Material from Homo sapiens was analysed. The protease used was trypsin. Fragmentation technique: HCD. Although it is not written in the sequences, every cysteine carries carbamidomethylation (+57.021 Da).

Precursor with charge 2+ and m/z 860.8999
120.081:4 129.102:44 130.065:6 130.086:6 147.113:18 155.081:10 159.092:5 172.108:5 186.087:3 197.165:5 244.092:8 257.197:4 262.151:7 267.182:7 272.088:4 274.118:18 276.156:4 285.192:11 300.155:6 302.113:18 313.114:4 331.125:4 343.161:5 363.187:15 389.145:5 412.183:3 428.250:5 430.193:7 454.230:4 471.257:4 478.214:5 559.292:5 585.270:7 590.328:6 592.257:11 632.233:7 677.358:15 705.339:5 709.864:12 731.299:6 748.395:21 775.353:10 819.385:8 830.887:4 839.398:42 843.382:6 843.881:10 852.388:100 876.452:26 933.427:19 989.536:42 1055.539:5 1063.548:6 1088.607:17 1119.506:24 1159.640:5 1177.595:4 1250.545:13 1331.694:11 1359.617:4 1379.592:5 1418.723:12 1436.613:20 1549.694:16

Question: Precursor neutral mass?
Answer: It comes to 1719.785 Da, via (m/z − 1.00728) × 2.

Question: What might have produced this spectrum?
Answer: (+43.01)-KLGEMWNNLNDSEK
Reliability: high

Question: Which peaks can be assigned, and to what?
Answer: 129.102 is y1-H2O, 130.086 is y1-NH3, 147.113 is y1, 159.092 is imm. W, 172.108 is b1, 257.197 is a2, 267.182 is b2-H2O, 276.156 is y2, 285.192 is b2, 300.155 is int LGE, 343.161 is int LND, 363.187 is y3, 430.193 is int LNDS, 454.230 is b4-NH3, 471.257 is b4, 478.214 is y4, 585.270 is b5-NH3, 592.257 is y5, 705.339 is y6, 775.353 is y13^2, 819.385 is y7, 852.388 is p-NH3^2, 933.427 is y8, 1119.506 is y9, 1250.545 is y10, 1379.592 is y11, 1436.613 is y12, 1549.694 is y13
Probable second peptide in the scan: DWSNGAVLQASSQLSR [z=2] - 262.151 is y2, 302.113 is b2, 389.145 is b3, 590.328 is y5, 677.358 is y6, 748.395 is y7, 876.452 is y8, 989.536 is y9, 1088.607 is y10, 1159.640 is y11